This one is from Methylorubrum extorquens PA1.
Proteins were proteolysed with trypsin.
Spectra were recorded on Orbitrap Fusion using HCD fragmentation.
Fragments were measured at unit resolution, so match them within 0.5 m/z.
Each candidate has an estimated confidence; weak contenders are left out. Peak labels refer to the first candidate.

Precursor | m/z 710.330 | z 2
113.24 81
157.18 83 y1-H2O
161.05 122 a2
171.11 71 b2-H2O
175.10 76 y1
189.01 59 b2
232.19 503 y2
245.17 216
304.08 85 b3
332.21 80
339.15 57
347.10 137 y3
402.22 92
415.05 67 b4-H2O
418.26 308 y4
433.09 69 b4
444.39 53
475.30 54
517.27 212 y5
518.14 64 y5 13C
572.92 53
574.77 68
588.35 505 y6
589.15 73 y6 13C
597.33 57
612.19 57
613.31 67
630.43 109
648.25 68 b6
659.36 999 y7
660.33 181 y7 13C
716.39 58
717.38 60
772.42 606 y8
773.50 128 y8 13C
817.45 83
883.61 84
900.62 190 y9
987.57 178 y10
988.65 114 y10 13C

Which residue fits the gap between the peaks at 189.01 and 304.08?
The two peaks differ by 115.07; this matches aspartate (D), residue mass 115.03.

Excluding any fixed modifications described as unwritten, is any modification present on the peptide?
None.

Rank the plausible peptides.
{"GMDESQIAAVADGR": "confident"}

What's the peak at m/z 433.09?
The ion at m/z 433.09 is b4, corresponding to the first 4 residues (GMDE), charge 1+.

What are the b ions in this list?
b2, b3, b4 and b6.

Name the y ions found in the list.
y1, y2, y3, y4, y5, y6, y7, y8, y9 and y10.

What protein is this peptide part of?
S49 family peptidase (BK022_08455, A0A1S1P7E6), residues 215 to 228 (shared; other genes: 1).